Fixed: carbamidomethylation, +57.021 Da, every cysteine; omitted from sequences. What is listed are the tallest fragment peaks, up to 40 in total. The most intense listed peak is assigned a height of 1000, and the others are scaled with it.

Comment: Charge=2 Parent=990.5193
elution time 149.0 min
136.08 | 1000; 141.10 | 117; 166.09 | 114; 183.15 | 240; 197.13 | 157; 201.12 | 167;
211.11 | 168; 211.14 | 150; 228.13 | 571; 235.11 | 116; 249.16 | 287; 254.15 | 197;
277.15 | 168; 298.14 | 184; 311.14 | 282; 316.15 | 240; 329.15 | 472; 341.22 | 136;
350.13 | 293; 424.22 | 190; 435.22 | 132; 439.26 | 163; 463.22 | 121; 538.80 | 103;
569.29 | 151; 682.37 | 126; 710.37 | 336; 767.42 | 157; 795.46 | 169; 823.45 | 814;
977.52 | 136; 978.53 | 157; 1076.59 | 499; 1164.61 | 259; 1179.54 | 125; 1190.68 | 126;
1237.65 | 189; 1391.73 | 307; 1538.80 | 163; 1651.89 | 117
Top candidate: VQLMTHLPGVISDFLYF - confident, 99%
Theoretical neutral mass: 1979.0227 Da
Error: +0.7 ppm
Explained intensity: 79%
Backbone bonds with an ion: 10 of 16
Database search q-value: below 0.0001
Observed mass: 1979.024 Da
Order not shown by the fragments: V1-Q2, M4-H6, P8-G9, I11-D13
Marked peaks: 136.08 imm(Y) | 166.09 y1 | 183.15 internal LP-CO | 201.12 internal IS | 211.11 b2-NH3 | 211.14 internal LP | 228.13 b2 | 249.16 internal LY-CO | 254.15 internal PGV | 277.15 internal LY | 298.14 internal ISD-H2O | 316.15 internal ISD | 329.15 y2 | 341.22 b3 | 350.13 internal SDF | 463.22 internal ISDF | 538.80 b10++ | 569.29 internal PGVISD | 682.37 a6 | 710.37 b6 | 795.46 a7 | 823.45 b7 | 977.52 b9 | 978.53 b9 isotope | 1076.59 b10 | 1391.73 b13 | 1538.80 b14 | 1651.89 b15

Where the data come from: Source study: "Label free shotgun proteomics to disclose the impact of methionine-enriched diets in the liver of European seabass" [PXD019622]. Taxonomy: Dicentrarchus labrax. The sample: material: liver; time: 85 days of feeding. The digestion used trypsin. Mass spectrometer: Q Exactive.